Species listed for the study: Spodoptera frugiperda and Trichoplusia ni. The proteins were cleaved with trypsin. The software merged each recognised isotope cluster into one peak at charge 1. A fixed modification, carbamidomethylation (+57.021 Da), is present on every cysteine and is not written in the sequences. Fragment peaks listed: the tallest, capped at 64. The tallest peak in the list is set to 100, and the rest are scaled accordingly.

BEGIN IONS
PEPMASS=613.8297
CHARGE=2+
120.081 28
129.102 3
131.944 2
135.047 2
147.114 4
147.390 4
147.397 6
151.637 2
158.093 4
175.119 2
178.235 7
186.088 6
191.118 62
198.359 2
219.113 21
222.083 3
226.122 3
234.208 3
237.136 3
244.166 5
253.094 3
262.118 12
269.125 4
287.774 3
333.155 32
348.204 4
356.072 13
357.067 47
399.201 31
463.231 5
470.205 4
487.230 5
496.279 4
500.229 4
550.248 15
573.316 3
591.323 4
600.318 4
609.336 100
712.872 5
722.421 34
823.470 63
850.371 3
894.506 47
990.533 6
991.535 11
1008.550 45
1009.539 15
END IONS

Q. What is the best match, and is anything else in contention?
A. AFNATLPIHDK, firm

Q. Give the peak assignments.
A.
Imm-F 120.081
y1-H2O 129.102
y1 147.114
internal NA-CO 158.093
internal NA 186.088
a2 191.118
b2 219.113
internal HD 253.094
internal FN 262.118
b3 333.155
internal PIH 348.204
y3 399.201
internal PIHD 463.231
b5-H2O 487.230
y5-H2O 591.323
b6-H2O 600.318
y5 609.336
y6 722.421
y7 823.470
y8 894.506
y9-H2O 990.533
y9 1008.550

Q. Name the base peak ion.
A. The m/z 609.336 peak is y5, meaning the last 5 residues (PIHDK), charge 1+.

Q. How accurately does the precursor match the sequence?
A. m/z calculated: 613.8300. Resulting error: -0.5 ppm.